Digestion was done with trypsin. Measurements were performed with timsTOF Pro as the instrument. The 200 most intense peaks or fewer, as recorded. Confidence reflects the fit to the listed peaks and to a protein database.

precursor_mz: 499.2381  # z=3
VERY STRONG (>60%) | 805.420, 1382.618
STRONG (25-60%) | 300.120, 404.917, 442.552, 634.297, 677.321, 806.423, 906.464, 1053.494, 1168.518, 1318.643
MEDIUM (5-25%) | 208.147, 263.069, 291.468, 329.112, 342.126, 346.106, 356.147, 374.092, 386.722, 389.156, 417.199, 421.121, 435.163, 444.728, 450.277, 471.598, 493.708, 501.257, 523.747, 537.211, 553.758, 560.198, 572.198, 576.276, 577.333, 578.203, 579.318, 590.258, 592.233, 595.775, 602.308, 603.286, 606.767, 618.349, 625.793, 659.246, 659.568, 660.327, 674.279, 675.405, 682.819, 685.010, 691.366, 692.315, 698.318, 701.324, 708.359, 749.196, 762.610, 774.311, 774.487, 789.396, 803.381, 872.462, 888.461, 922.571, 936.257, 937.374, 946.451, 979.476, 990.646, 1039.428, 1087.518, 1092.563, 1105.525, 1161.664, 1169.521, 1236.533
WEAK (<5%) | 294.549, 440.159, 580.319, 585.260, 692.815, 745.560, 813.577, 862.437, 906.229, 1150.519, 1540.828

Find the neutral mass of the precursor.
It is 1494.692 Da, since (m/z − 1.00728) × 3 gives that value.

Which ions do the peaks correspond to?
805.42 (y6); 1382.62 (y11); 806.42 (y6 M+1); 1168.52 (y9); 634.30 (y10++); 906.46 (y7); 1053.49 (y8); 708.36 (y5); 888.46 (y7-H2O); 1169.52 (y9 M+1); 625.79 (y10-NH3++); 444.73 (y7-H2O++); 579.32 (y4); 450.28 (y3); 580.32 (y4 M+1); 1150.52 (y9-H2O)

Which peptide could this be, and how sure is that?
IDVDM[+15.9949]TPEEFRK, very strong, 99%

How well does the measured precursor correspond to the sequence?
Compared with the calculated m/z (499.2414), the error amounts to -6.7 ppm.

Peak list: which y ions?
y3, y4, y5, y6, y7, y8, y9, y10 and y11.

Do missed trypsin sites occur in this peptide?
1 (after R11).